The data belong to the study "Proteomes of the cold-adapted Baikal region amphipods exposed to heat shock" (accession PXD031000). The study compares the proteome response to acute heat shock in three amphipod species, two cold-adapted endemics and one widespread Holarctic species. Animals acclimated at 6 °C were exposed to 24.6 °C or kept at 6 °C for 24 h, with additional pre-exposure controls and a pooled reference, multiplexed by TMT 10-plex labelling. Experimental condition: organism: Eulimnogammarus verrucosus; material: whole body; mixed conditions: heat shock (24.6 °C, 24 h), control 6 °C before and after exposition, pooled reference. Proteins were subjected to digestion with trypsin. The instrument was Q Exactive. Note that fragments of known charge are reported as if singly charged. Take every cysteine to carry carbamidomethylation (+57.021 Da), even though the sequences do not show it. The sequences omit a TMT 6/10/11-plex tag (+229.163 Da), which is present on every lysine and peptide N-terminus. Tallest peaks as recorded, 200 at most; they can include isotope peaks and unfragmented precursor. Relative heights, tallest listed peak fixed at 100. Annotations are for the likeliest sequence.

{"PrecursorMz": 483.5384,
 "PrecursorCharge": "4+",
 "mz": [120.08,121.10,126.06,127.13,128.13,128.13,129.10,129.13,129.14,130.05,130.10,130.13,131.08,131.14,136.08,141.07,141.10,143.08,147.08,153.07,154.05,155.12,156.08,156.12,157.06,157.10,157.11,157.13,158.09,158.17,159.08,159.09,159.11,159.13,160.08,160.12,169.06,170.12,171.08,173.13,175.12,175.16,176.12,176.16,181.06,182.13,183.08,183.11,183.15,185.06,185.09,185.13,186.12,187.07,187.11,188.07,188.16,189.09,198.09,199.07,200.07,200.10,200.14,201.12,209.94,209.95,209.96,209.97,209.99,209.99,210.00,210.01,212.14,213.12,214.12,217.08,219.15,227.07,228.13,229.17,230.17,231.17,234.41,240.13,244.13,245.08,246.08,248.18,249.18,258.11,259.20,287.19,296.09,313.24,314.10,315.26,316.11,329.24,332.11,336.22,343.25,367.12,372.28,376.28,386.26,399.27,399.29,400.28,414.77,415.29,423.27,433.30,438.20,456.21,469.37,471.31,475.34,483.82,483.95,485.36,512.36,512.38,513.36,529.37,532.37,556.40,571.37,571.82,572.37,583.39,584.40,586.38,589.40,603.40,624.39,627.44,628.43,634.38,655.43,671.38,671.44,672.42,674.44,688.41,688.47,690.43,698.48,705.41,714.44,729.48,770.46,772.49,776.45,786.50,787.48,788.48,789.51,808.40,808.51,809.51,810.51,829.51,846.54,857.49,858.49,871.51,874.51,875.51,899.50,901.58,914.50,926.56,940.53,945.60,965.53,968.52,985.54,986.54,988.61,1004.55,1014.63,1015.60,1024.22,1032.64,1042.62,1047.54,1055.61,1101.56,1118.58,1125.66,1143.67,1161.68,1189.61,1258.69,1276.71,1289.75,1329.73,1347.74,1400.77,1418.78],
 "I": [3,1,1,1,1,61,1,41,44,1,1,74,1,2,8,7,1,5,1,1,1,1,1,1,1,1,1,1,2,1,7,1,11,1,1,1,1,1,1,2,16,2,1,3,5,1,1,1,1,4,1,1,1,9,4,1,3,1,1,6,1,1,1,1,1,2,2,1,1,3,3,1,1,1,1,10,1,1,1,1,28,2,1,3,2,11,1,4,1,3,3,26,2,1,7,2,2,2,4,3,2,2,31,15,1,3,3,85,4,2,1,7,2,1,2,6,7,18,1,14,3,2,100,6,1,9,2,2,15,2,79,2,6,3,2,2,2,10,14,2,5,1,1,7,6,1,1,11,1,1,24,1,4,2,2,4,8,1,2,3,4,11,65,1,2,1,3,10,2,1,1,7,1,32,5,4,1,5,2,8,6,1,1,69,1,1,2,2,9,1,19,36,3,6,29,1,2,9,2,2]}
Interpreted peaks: 175.12 is y1, 589.40 is y3, 688.47 is y4, 789.51 is y5, 846.54 is y6, 945.60 is y7, 1032.64 is y8, 1161.68 is y9, 1276.71 is y10, 1347.74 is y11, 1418.78 is y12, 287.19 is b1, 400.28 is b2, 513.36 is b3, 584.40 is b4, 655.43 is b5, 770.46 is b6, 899.50 is b7, 986.54 is b8, 157.11 is y1-H2O, 158.09 is y1-NH3, 572.37 is y3-NH3, 671.44 is y4-NH3, 336.22 is y4-NH3^2, 772.49 is y5-NH3, 386.26 is y5-H2O^2, 829.51 is y6-NH3, 414.77 is y6-H2O^2, 1014.63 is y8-H2O, 1015.60 is y8-NH3, 1143.67 is y9-H2O, 1258.69 is y10-H2O, 1329.73 is y11-H2O, 1400.77 is y12-H2O, 968.52 is b8-H2O, 259.20 is a1, 372.28 is a2, 485.36 is a3, 556.40 is a4, 627.44 is a5, 871.51 is a7, 129.10 is int VG-CO, 131.08 is int GT-CO, 141.07 is int GT-H2O, 143.08 is int AA, 157.10 is int VG, 157.13 is int LA-CO, 159.08 is int GT, 159.11 is int SV-CO, 173.13 is int TV-CO, 183.11 is int TV-H2O, 185.13 is int LA, 187.07 is int AD, 187.11 is int SV, 189.09 is int ES-CO, 199.07 is int ES-H2O, 201.12 is int TV, 217.08 is int ES, 227.07 is int DE-H2O, 244.13 is int SVG, 245.08 is int DE, 258.11 is int AAD, 314.10 is int DES-H2O, 316.11 is int ADE, 332.11 is int DES, 415.29 is int GK, 230.17 is cleaved tag, 127.13 is reporter ion, 128.13 is reporter ion, 128.13 is reporter ion, 129.13 is reporter ion, 129.14 is reporter ion, 130.13 is reporter ion, 131.14 is reporter ion, 160.12 is int SV-CO isotope, 176.12 is y1 isotope, 188.07 is int AD isotope, 200.07 is int ES-H2O isotope, 231.17 is cleaved tag isotope, 246.08 is int DE isotope
Matches:
1) GILAADESVGTVGKR	secure
PTMs: only the fixed ones | Elemental formula: C78[13C]8H149N21[15N]2O26 | Theoretical neutral mass: 1930.1253 Da | Mass error: -0.4 ppm | Intensity explained: 79% | Bond coverage: 13 of 14 | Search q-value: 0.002